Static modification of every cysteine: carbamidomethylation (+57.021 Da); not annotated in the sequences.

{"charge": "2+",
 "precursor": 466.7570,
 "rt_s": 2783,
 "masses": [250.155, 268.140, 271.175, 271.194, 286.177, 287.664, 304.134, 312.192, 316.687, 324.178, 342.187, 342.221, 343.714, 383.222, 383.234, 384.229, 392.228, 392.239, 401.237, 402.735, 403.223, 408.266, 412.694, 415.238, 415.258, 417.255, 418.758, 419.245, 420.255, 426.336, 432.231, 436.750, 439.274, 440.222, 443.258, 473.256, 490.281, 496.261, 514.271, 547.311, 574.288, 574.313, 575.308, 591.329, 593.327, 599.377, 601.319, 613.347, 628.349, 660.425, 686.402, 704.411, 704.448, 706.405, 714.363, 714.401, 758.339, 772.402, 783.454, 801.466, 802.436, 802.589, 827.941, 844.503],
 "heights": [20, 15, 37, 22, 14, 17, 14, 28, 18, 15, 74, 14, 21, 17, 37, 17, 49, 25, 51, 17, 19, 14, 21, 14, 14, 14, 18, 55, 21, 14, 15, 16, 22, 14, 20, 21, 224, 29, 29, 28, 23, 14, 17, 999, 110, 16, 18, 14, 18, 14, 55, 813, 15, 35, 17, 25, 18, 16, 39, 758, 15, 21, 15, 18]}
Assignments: 419.245 is y3+ +MIR | 490.281 is y4+ +A | 591.329 is y5+ +T | 704.411 is y6+ +L | 801.466 is y7+ +P | 401.237 is y7++ | 342.187 is b3+ +MPL | 514.271 is b5+ +TA | 271.175 is y2-NH3+ | 473.256 is y4-NH3+ | 686.402 is y6-H2O+ | 783.454 is y7-H2O+ | 392.228 is y7-H2O++ | 324.178 is b3-H2O+ | 496.261 is b5-H2O+ | 286.177 is int. LTA | 304.134 is int. TAM | 312.192 is int. PLT
ID: MPLTAMIR (99%)
Modified residues: none
Error: +1.2 ppm

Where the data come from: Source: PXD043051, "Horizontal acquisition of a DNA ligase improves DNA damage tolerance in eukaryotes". Sample from Adineta vaga. Protease for the digest: trypsin. The instrument in this experiment was timsTOF Pro.